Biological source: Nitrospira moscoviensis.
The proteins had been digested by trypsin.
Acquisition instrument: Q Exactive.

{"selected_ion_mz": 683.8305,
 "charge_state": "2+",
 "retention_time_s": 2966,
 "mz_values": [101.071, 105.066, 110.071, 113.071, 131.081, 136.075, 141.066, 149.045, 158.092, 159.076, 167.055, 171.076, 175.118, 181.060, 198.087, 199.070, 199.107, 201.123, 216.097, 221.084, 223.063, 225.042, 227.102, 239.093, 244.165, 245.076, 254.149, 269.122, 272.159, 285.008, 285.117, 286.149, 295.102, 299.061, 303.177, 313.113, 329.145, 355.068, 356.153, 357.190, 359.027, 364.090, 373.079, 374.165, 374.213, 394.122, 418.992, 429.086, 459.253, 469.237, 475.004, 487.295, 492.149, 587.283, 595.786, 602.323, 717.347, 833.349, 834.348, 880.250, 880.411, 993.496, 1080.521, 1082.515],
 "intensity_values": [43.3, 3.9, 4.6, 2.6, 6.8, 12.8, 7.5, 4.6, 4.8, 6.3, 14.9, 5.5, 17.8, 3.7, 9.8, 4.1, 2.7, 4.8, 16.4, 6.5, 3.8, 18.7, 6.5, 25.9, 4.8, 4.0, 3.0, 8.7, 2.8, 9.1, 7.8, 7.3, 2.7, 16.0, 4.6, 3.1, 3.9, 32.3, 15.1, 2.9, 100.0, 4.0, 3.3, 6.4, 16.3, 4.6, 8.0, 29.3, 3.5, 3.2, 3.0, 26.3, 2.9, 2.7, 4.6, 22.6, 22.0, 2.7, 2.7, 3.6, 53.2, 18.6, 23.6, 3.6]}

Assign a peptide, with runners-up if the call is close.
ASQSLYDDIAQR
Est. probability: 99%

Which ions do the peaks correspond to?
101.07: imm(Q)
131.08: a2
136.08: imm(Y)
141.07: b2-H2O
158.09: y1-NH3
159.08: b2
175.12: y1
269.12: b3-H2O
286.15: y2-NH3
303.18: y2
356.15: b4-H2O
357.19: y3-NH3
374.17: b4
374.21: y3
394.12: YDD internal
469.24: b5-H2O
487.30: y4
595.79: y10-H2O^2+
602.32: y5
717.35: y6
880.41: y7
993.50: y8
1080.52: y9

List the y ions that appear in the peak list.
y1, y2, y3, y4, y5, y6, y7, y8 and y9.

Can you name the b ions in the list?
b2 and b4.

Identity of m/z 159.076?
m/z 159.076 is identified as b2, representing the first 2 residues (AS), charge 1+.

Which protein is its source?
Bifunctional Phosphomannomutase/phosphoglucomutase (manB, A0A0K2GFY5), residues 278 to 289.